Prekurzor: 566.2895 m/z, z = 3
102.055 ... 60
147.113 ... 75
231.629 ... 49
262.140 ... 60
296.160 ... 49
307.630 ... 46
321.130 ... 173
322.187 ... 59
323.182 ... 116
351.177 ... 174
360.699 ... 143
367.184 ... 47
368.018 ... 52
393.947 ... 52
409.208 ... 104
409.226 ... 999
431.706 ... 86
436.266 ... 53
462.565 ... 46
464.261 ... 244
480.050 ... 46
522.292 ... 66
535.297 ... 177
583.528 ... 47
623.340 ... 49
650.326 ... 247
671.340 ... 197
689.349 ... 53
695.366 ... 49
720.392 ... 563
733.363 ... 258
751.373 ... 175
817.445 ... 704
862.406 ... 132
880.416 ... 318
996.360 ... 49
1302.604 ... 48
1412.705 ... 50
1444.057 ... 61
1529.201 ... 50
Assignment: AAAHLADTEPPTIFDK
Confidence: almost certain
Alternative assignments: none
PTMs: none; Elemental formula: C76H117N19O25; Calculated monoisotopic mass: 1695.8468 Da; Explained intensity: 86%; Cleavages seen: 12 of 15; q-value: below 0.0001; Source protein: Uncharacterized protein (CHLRE_06g273000v5, A8HVN9); Residues: 10-25; Species: Chlamydomonas reinhardtii; Precursor neutral mass: 1695.847 Da; Order not shown by the fragments: A1-H4
Peak labels: 102.055 imm(E); 147.113 y1; 262.140 y2; 296.160 PPT internal; 322.187 AHL internal; 323.182 a4; 351.177 b4; 360.699 y6++; 367.184 b8-H2O++; 409.208 y3; 409.226 y7++; 431.706 b9-H2O++; 436.266 a5; 464.261 b5; 522.292 y4; 535.297 b6; 623.340 y5; 650.326 b7; 671.340 PPTIFD internal; 720.392 y6; 733.363 b8-H2O; 751.373 b8; 817.445 y7; 862.406 b9-H2O; 880.416 b9

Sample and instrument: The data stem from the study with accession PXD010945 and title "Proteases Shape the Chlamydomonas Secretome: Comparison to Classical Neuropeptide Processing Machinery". Taxonomy: Chlamydomonas reinhardtii. The sample: material: soluble secretome of mating gametes; extract: SDS-PAGE gel slice, tryptic digest. The sample was digested using trypsin. Data acquired on Orbitrap Fusion.